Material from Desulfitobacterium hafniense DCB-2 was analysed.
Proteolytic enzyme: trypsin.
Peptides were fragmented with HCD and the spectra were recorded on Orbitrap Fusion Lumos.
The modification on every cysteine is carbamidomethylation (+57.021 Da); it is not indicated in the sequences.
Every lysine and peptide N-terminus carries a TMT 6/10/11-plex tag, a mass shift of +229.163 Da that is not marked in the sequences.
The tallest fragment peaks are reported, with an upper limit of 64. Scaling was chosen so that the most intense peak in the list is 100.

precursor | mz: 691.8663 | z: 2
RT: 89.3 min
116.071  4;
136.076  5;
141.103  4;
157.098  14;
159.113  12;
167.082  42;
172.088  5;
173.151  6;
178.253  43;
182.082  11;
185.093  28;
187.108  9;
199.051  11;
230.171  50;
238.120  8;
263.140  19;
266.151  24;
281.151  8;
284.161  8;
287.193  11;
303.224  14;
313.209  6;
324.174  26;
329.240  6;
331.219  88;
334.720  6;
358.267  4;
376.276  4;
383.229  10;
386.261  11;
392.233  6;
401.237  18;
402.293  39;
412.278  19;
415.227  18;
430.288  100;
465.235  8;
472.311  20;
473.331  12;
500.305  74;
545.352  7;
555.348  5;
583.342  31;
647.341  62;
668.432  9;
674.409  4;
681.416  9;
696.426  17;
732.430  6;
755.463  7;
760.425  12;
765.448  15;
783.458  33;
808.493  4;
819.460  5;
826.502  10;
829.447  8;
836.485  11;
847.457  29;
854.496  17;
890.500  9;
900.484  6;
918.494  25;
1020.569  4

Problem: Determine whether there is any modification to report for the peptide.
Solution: Yes, it carries oxidation on M4.

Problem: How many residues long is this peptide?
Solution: Residue count: 11.

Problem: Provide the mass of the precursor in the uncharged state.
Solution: Using (m/z − 1.00728) × 2, the mass is 1381.718 Da.

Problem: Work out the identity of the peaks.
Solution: 182.082 y1 +Y, 281.151 y2 +V, 465.235 y4 +PS, 287.193 b1 +G, 401.237 b2 +N, 500.305 b3 +V, 647.341 b4 +M[+15.9949], 760.425 b5 +I, 847.457 b6 +S, 918.494 b7 +A, 263.140 y2-H2O, 383.229 b2-H2O, 583.342 b4-CH4SO, 696.426 b5-CH4SO, 783.458 b6-CH4SO, 829.447 b6-H2O, 854.496 b7-CH4SO, 900.484 b7-H2O, 472.311 a3, 732.430 a5, 819.460 a6, 890.500 a7, 266.151 int. PSV-H2O, 284.161 int. PSV, 136.076 imm(Y), 230.171 intact tag

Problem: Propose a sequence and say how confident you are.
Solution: {"GNVM[+15.9949]ISAPSVY": 0.99}

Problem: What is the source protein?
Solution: Proteinase inhibitor I4 serpin (Dhaf_0296, B8G0U4), residues 75 to 85.

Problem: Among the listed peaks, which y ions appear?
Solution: y1, y2 and y4.

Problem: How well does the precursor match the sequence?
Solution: Taking 691.8630 as the calculated m/z, the error equals +4.8 ppm.